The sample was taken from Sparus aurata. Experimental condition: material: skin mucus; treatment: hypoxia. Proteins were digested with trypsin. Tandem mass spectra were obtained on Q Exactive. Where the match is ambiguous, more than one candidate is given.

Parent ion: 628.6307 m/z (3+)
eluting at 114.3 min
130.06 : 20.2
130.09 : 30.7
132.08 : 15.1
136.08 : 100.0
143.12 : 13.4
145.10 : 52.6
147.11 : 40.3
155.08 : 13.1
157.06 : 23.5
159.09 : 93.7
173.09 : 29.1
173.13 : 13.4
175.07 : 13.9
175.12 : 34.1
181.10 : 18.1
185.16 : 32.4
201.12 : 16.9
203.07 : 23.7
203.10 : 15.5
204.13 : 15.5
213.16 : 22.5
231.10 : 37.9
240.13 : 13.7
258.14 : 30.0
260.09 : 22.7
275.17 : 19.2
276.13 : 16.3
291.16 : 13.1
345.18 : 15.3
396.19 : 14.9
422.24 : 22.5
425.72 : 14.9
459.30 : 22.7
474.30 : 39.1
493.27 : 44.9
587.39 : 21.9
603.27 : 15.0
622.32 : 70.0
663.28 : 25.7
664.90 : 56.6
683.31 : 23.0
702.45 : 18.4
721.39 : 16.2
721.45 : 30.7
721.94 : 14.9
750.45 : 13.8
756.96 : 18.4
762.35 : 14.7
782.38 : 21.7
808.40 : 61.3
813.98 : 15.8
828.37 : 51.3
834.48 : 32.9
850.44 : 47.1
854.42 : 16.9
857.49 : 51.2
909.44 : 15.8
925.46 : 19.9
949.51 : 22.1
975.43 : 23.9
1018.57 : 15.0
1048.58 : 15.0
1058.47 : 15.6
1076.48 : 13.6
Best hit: SDGIKPDDFTWEAFQK (confident, 99%)
Mods: none
Chemical formula: C86H122N20O28
Calculated mass: 1882.8737 Da
Error: -1.8 ppm
Intensity explained: 36%
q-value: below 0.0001
From protein: 1-phosphatidylinositol 4,5-bisphosphate phosphodiesterase (PLCB3, A0A671Z1H4)
Protein's organism: Sparus aurata
Fragment annotation:
130.06 : 20.2 = none
130.09 : 30.7 = y_1-NH3
132.08 : 15.1 = none
136.08 : 100.0 = none
143.12 : 13.4 = none
145.10 : 52.6 = none
147.11 : 40.3 = y_1
155.08 : 13.1 = none
157.06 : 23.5 = none
159.09 : 93.7 = W immonium
173.09 : 29.1 = none
173.13 : 13.4 = none
175.07 : 13.9 = a_2
175.12 : 34.1 = none
181.10 : 18.1 = none
185.16 : 32.4 = none
201.12 : 16.9 = none
203.07 : 23.7 = b_2
203.10 : 15.5 = none
204.13 : 15.5 = none
213.16 : 22.5 = none
231.10 : 37.9 = none
240.13 : 13.7 = none
258.14 : 30.0 = y_2-NH3
260.09 : 22.7 = b_3
275.17 : 19.2 = y_2
276.13 : 16.3 = none
291.16 : 13.1 = none
345.18 : 15.3 = none
396.19 : 14.9 = y_6-NH3^2
422.24 : 22.5 = y_3
425.72 : 14.9 = none
459.30 : 22.7 = none
474.30 : 39.1 = none
493.27 : 44.9 = y_4
587.39 : 21.9 = none
603.27 : 15.0 = none
622.32 : 70.0 = y_5
663.28 : 25.7 = none
664.90 : 56.6 = none
683.31 : 23.0 = y_11-H2O^2
702.45 : 18.4 = none
721.39 : 16.2 = none
721.45 : 30.7 = none
721.94 : 14.9 = none
750.45 : 13.8 = none
756.96 : 18.4 = none
762.35 : 14.7 = none
782.38 : 21.7 = none
808.40 : 61.3 = y_6
813.98 : 15.8 = none
828.37 : 51.3 = b_8
834.48 : 32.9 = none
850.44 : 47.1 = none
854.42 : 16.9 = none
857.49 : 51.2 = none
909.44 : 15.8 = y_7
925.46 : 19.9 = none
949.51 : 22.1 = none
975.43 : 23.9 = b_9
1018.57 : 15.0 = none
1048.58 : 15.0 = none
1058.47 : 15.6 = b_10-H2O
1076.48 : 13.6 = b_10